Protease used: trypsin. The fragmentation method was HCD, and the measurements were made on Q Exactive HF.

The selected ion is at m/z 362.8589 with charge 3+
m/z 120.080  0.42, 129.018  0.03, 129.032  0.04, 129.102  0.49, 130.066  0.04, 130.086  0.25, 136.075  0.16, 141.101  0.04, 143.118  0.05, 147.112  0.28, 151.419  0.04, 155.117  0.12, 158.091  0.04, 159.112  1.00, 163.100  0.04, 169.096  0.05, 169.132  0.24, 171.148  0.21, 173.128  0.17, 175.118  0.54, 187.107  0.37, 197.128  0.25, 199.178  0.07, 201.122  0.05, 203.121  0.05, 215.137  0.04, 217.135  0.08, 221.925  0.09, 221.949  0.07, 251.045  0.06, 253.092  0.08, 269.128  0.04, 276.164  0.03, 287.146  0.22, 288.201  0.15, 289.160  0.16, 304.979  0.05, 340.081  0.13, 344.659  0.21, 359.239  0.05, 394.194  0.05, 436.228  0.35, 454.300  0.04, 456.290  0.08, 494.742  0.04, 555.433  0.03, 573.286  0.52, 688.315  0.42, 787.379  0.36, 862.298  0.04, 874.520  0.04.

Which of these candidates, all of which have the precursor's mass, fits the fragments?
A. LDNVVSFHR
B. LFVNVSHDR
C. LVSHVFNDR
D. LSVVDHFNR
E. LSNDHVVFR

The answer is D. Looking at matched b and y ions, we get 1 for A, 1 for B, 3 for C, 10 for D and 2 for E.

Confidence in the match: 99%
Assigned peaks: 120.08 is Imm-F, 158.09 is y1-NH3, 159.11 is int. SV-CO, 169.10 is int. SV-H2O, 173.13 is a2, 175.12 is y1, 187.11 is int. SV, 201.12 is b2, 253.09 is int. DH, 287.15 is y4(2+), 289.16 is y2, 344.66 is y5(2+), 394.19 is y6(2+), 436.23 is y3, 573.29 is y4, 688.32 is y5, 787.38 is y6